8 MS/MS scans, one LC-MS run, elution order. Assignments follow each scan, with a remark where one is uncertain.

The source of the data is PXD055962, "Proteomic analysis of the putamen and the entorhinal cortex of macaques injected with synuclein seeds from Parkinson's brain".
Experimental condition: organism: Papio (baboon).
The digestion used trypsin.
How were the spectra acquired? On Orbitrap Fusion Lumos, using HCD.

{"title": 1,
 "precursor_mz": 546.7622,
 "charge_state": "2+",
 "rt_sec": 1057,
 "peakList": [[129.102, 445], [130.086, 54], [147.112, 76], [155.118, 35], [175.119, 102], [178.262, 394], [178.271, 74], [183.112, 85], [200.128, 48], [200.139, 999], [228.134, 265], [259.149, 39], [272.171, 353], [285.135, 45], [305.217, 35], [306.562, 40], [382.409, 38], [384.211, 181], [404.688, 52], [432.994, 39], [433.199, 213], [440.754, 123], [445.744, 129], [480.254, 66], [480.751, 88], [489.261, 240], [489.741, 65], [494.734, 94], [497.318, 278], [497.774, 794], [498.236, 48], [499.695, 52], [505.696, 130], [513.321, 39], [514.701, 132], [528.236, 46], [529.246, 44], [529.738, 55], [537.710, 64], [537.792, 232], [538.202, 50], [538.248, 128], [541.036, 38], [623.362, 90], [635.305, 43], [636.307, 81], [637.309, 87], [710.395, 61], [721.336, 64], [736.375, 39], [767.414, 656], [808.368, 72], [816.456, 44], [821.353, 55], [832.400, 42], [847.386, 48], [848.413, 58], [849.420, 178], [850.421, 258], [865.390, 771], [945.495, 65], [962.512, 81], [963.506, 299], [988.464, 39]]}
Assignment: NLGSGS[Phospho]PKPR (0.95)
Matched intensity: 55% | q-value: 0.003
Ion assignments: a2 (200.139), precursor-H3PO4++ (497.774), y8 (865.390), y8-H3PO4 (767.414), y2 (272.171), y4 (497.318), b2 (228.134), y8++ (433.199), y8-H3PO4++ (384.211), precursor-NH3++ (538.248), y9-H3PO4++ (440.754), y1 (175.119), y6-H3PO4 (623.362), y7 (808.368), y9++ (489.741), y6 (721.336), y7-H3PO4 (710.395), b8 (821.353), y7++ (404.688), y8-H2O (847.386)

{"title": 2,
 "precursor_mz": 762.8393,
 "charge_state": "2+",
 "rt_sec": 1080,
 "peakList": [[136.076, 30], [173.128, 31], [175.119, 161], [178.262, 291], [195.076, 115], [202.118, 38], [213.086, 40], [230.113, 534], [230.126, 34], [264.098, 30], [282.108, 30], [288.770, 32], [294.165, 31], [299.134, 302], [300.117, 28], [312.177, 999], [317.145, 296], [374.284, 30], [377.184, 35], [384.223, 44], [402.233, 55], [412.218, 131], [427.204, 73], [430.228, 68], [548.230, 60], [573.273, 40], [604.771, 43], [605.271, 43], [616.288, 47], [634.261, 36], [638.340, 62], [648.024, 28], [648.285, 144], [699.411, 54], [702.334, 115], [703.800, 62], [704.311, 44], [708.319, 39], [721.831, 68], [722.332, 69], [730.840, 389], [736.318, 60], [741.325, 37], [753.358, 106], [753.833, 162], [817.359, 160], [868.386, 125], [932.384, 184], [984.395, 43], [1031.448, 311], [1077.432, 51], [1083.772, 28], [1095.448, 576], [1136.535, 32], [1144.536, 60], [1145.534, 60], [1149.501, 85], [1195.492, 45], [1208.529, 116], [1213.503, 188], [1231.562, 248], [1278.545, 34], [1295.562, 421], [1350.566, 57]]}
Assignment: TQSIYDDM[Oxidation]KN[Deamidated]HR (0.99)
Matched intensity: 84% | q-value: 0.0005
Ion assignments: y2 (312.177), y8 (1095.448), b2 (230.113), y10 (1295.562), precursor-CH4SO++ (730.840), y8-CH4SO (1031.448), b3-H2O (299.134), b3 (317.145), y10-CH4SO (1231.562), b10 (1213.503), y7 (932.384), precursor-H2O++ (753.833), y1 (175.119), y6 (817.359), y10++ (648.285), b4-H2O (412.218), y7-CH4SO (868.386), y9 (1208.529), y5 (702.334), y6-CH4SO (753.358), b10-CH4SO (1149.501), y3 (427.204), b4 (430.228), y11-NH3++ (703.800), y9-CH4SO iso1 (1145.534), y9-CH4SO (1144.536), y8++ (548.230), b11 (1350.566), a4 (402.233), y8-H2O (1077.432), y10-CH4SO++ (616.288), b10-H2O (1195.492), y9++ iso1 (605.271), y9++ (604.771), b2-NH3 (213.086), b6 (708.319), a2 (202.118), y10-NH3 (1278.545), y2-H2O (294.165), immonium Y (136.076), b3-NH3 (300.117)

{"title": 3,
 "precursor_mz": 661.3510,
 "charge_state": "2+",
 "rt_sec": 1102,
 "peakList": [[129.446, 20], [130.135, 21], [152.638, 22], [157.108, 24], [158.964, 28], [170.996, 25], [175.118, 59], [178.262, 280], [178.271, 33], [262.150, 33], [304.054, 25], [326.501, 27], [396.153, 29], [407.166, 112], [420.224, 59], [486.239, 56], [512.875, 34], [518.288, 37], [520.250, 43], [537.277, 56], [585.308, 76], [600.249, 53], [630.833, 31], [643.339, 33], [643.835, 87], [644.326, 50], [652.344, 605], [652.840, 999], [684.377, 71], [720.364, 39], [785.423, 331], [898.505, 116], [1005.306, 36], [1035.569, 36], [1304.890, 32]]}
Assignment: QGTHITVVSHSR (0.99)
Matched intensity: 74% | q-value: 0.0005
Ion assignments: precursor-NH3++ (652.840), precursor-H2O++ (652.344), y7 (785.423), y8 (898.505), b4-NH3 (407.166), y5 (585.308), y6 (684.377), y1 (175.118), y4 (486.239), b5 (537.277), b5-NH3 (520.250), b7-NH3 (720.364), y9++ (518.288), y9 (1035.569), y2 (262.150), y1-H2O (157.108)

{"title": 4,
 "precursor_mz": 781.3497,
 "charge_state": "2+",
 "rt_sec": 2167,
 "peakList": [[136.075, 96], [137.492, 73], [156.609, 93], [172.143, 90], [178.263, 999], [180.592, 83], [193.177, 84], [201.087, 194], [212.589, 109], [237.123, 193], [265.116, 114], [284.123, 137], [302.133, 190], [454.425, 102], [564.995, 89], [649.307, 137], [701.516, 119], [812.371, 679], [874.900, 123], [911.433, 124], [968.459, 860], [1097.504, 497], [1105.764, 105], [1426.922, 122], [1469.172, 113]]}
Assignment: AETYEGVYQC[Carbamidomethyl]TAR[Methyl] (0.85)
Matched intensity: 58% | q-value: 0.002
Ion assignments: y8 (968.459), y6 (812.371), y9 (1097.504), b2 (201.087), internal TY-CO (237.123), b3 (302.133), b3-H2O (284.123), y5 (649.307), y7 (911.433), internal TY (265.116), immonium Y (136.075)

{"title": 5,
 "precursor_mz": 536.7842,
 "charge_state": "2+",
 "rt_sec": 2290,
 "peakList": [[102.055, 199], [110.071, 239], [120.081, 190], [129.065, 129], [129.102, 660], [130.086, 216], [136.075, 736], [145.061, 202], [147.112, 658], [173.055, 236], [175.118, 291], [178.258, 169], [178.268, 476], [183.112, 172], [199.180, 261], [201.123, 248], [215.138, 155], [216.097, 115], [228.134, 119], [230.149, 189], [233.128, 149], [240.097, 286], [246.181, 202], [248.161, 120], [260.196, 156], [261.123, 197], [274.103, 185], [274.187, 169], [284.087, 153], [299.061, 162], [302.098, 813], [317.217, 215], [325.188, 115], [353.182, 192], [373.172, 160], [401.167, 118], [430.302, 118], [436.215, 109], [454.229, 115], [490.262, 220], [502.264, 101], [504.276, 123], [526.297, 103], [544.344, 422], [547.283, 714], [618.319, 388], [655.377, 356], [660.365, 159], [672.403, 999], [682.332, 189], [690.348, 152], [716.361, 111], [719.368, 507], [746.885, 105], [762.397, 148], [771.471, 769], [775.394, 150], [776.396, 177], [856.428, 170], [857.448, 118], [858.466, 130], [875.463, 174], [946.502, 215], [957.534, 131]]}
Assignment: N[Deamidated]GEVQNLAVK (0.99)
Matched intensity: 42% | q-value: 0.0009
Ion assignments: y6 (672.403), b3 (302.098), y7 (771.471), y1-H2O (129.102), y1 (147.112), y5 (544.344), y6-NH3 (655.377), b2 (173.055), y1-NH3 (130.086), y3 (317.217), a2 (145.061), y2 (246.181), immonium E (102.055), a3 (274.103), a4 (373.172), b3-H2O (284.087), y9 (957.534), b4 (401.167), y4 (430.302)

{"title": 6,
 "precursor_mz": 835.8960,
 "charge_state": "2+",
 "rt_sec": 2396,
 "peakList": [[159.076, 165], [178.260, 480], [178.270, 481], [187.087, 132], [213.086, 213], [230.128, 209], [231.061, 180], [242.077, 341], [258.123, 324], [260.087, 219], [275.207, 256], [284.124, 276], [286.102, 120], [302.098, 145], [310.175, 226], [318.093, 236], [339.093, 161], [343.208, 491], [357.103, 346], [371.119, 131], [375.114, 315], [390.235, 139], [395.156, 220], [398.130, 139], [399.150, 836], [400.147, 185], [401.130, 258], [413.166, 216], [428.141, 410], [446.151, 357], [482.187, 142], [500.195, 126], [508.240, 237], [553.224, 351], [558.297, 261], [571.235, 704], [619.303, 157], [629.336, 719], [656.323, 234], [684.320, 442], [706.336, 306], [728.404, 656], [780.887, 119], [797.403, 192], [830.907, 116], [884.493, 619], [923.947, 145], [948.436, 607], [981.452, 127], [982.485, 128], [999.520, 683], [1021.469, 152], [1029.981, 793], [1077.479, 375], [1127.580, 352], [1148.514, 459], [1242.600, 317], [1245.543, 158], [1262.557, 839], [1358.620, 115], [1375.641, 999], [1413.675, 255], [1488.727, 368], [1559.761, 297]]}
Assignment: AWGNN[Deamidated]QDGVVASQPAR (0.90); AWGN[Deamidated]NQDGVVASQPAR (0.05)
Too few site-determining ions to place the modification firmly.
Matched intensity: 24%
Ion assignments under the best match: y6 (629.336), y10 (999.520), y7 (728.404), y9 (884.493), y3 (343.208), y11 (1127.580), b2 (258.123), y12 (1242.600), y5 (558.297), y14 (1413.675), a2 (230.128), y10-NH3 (982.485)

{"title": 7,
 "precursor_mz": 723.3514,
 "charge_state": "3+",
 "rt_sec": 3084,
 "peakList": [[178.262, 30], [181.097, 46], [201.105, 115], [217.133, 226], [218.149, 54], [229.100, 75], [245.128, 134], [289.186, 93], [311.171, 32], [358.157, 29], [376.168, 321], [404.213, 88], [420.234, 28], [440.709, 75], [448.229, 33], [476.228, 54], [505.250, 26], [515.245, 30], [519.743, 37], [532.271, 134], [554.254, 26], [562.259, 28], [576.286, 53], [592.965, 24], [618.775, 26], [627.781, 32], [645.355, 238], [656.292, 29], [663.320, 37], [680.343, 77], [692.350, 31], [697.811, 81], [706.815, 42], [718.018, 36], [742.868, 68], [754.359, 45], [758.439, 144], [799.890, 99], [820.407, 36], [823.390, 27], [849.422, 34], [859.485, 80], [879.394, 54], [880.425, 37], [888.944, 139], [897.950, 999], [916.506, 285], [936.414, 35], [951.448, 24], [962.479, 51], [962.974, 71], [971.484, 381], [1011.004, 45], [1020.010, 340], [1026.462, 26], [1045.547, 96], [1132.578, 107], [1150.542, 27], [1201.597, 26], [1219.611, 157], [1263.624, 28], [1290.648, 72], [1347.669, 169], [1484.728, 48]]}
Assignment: not identified

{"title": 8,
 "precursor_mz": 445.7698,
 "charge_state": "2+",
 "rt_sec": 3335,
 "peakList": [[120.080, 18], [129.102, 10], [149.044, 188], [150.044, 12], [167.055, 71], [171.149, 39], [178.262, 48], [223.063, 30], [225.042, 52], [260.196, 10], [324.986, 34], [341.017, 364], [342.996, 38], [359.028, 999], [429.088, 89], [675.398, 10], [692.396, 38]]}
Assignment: VVFN[Deamidated]GLLK (0.50)
Ion assignments: a2 (171.149), y6 (692.396), immonium F (120.080), y1-H2O (129.102), y2 (260.196)